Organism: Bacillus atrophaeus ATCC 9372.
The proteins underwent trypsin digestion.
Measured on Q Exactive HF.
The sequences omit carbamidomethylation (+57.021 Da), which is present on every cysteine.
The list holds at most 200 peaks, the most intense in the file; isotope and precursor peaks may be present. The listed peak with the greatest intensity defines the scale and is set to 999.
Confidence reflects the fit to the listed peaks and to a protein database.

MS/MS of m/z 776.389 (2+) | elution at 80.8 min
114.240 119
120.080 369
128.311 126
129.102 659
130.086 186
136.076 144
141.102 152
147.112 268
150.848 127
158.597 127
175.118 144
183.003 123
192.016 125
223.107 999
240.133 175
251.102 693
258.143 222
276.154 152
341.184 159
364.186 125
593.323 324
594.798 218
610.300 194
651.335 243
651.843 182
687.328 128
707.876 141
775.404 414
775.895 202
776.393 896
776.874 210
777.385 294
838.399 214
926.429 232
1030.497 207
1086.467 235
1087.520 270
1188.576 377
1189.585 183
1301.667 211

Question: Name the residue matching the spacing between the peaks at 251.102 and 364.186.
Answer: The gap is 113.084, which matches leucine or isoleucine (L/I), residue mass 113.084.

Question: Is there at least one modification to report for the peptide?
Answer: No reportable modification.

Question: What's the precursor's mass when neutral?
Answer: 1550.763 Da, i.e. (m/z − 1.00728) × 2.

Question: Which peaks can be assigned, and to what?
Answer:
y1 +K	147.112
y2 +E	276.154
y5 +AFV	593.323
y9	1087.520
y10 +T	1188.576
y10^2+	594.798
y11 +L	1301.667
y11^2+	651.335
b2 +SY	251.102
b3 +L	364.186
b9	1030.497
y1-H2O	129.102
y1-NH3	130.086
y2-H2O	258.143
a2	223.107
imm. F	120.080
imm. Y	136.076
y11^2+ isotope	651.843
y10 isotope	1189.585

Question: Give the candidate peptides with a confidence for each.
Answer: SYLTDEHIAFVEK
ID confidence: near certain